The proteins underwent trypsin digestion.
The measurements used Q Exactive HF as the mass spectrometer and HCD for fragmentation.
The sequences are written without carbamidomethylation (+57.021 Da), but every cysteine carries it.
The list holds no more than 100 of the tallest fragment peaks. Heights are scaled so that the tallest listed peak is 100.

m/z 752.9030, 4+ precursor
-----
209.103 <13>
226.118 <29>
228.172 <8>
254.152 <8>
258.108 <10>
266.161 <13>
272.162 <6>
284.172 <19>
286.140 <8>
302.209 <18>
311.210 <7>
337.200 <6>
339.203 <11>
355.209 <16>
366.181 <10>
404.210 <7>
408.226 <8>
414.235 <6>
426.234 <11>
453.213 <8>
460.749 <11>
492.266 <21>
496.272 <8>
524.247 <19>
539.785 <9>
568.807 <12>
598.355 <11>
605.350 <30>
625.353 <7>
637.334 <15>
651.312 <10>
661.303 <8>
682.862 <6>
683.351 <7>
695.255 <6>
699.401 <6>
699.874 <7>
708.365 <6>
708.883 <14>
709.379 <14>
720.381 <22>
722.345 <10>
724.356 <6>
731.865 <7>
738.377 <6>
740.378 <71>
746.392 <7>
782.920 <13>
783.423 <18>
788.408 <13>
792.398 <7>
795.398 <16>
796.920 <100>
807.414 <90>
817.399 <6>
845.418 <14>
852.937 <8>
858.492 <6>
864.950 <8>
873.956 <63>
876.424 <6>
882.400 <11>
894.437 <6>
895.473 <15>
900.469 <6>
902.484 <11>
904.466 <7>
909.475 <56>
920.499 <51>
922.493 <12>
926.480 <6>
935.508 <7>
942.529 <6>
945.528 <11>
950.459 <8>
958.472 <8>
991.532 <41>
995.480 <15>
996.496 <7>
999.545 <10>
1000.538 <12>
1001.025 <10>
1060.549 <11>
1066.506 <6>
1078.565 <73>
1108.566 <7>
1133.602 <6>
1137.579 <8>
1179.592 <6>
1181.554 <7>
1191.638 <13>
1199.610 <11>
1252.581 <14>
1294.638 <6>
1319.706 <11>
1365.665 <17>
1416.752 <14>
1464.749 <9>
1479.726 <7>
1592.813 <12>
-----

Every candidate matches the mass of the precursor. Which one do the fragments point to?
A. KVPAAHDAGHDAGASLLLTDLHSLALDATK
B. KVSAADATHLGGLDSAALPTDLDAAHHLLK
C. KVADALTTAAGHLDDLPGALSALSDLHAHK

C (KVADALTTAAGHLDDLPGALSALSDLHAHK). Count the b and y ions that match: 2 for A, 3 for B and 32 for C.

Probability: 0.99
Annotated peaks:
ion	m/z
y2	284.172
y3	355.209
y4	492.266
y5	605.350
y6	720.381
y7	807.414
y7++	404.210
y8	920.499
y8++	460.749
y9	991.532
y9++	496.272
y10	1078.565
y10++	539.785
y11	1191.638
y13	1319.706
y14	1416.752
y14++	708.883
b2	228.172
b4	414.235
b6	598.355
b7	699.401
b10	942.529
b11	999.545
b12++	568.807
b13++	625.353
b14++	682.862
b15	1479.726
b15++	740.378
b16	1592.813
b16++	796.920
b18++	873.956
b19++	909.475
y2-H2O	266.161
y3-H2O	337.200
y8-H2O	902.484
y10-H2O	1060.549
y14-H2O++	699.874
b8-NH3	783.423
b15-NH3++	731.865
b16-NH3++	788.408
b18-H2O++	864.950
b19-H2O++	900.469
b21-H2O++	1000.538
b21-NH3++	1001.025
int HA	209.103
int PGA	226.118
int ALS-H2O	254.152
int ADA	258.108
int ALS	272.162
int VAD	286.140
int LPGA	339.203
int PGALS	426.234
int SDLH	453.213
y14++ iso1	709.379